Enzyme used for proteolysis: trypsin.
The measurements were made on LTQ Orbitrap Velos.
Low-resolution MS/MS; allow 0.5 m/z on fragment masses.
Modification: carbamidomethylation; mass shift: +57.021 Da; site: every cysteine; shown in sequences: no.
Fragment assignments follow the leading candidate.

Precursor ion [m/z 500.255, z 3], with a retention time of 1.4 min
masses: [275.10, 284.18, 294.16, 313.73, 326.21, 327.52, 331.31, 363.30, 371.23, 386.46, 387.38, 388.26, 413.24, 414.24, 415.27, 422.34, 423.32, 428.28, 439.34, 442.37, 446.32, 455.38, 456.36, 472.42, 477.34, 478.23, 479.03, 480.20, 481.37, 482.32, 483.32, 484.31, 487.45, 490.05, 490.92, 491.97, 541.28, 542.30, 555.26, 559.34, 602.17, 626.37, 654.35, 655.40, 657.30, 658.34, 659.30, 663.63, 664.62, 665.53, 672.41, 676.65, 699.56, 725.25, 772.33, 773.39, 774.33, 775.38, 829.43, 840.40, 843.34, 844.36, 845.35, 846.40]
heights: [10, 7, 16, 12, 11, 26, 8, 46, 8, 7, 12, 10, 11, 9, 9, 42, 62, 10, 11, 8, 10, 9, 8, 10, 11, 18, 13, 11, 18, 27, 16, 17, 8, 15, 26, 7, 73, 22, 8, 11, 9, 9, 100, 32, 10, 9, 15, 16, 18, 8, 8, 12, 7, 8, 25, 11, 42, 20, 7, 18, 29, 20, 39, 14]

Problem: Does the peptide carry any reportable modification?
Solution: None.

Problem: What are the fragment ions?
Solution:
y4: 659.30
y5: 774.33
y6: 845.35
y6++: 423.32
b3: 284.18
b4: 413.24
b5: 484.31
b6: 541.28
b7: 654.35
b8++: 363.30
b9: 840.40
y3-H2O: 478.23
b6 13C: 542.30
b7 13C: 655.40
y5 13C: 775.38
y6 13C: 846.40

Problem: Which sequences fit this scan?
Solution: VAIEAGIADYWYK
Confidence: very strong, 99%
Close rivals: none

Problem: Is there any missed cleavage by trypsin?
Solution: There are none.

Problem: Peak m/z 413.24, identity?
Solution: You are looking at b4 at m/z 413.24, which corresponds to the first 4 residues (VAIE), charge 1+.

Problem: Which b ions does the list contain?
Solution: b3, b4, b5, b6, b7, b8 and b9.